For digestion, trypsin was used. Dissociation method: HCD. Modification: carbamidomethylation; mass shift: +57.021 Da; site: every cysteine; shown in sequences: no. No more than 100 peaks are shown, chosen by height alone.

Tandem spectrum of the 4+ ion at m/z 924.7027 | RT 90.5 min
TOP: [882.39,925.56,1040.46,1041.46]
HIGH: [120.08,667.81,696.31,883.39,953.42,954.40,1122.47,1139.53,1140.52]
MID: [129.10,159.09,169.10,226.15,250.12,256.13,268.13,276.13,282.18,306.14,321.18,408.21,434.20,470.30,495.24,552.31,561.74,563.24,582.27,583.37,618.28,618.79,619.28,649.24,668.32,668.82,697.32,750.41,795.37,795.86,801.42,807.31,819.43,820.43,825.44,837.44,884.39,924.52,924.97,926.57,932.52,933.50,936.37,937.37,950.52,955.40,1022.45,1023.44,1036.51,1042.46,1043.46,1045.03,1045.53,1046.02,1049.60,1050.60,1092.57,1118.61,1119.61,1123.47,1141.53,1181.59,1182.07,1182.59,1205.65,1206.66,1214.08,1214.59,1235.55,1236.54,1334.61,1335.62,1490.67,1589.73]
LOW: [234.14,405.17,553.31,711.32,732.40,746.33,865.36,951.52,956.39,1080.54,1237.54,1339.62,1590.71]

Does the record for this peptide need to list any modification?
No, nothing to report.

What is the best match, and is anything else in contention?
SAFQEEDFPALVSSVPKPGTAPTSLVSAWNSSSSSK
Certainty: secure
Other candidates: n/a

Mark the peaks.
y2 +SK 234.14
y3 +S 321.18
y4 +S 408.21
y5 +S 495.24
y6 +S 582.27
y7 +N 696.31
y8 +W 882.39
y9 +A 953.42
y10 +S 1040.46
y11 +V 1139.53
y13 +SL 1339.62
y21 2+ 1045.03
y24 2+ +SSV 1181.59
b3 +SAF 306.14
b4 +Q 434.20
b5 +E 563.24
b7 +ED 807.31
b10 +FPA 1122.47
b11 +L 1235.55
b12 +V 1334.61
y1-H2O 129.10
y8-NH3 865.36
y10-H2O 1022.45
y21-NH3 2+ 1036.51
b8-H2O 936.37
b14-H2O 1490.67
b15-H2O 1589.73
b15-NH3 1590.71
b24-NH3 2+ 1214.08
int. PA 169.10
int. PK 226.15
int. PGT 256.13
int. FQ 276.13
int. PAL 282.18
int. FQE 405.17
int. PKPGTA 552.31
imm. F 120.08
imm. W 159.09
int. PKPGTA M+1 553.31
y7 M+1 697.32
y8 M+1 883.39
y8 M+2 884.39
b8-H2O M+1 937.37
y10 M+1 1041.46
y10 M+2 1042.46
y10 M+3 1043.46
y21 2+ M+1 1045.53
y21 2+ M+2 1046.02
b10 M+1 1123.47
b24-NH3 2+ M+1 1214.59
b12 M+1 1335.62

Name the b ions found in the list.
b3, b4, b5, b7, b10, b11 and b12.

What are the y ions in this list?
y2, y3, y4, y5, y6, y7, y8, y9, y10, y11, y13, y21 and y24.

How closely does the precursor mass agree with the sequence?
Since the calculated m/z is 924.7073, the error works out to -5.0 ppm.

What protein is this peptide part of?
E3 ubiquitin-protein ligase ZNF598 (ZNF598, Q86UK7), residues 479 to 514.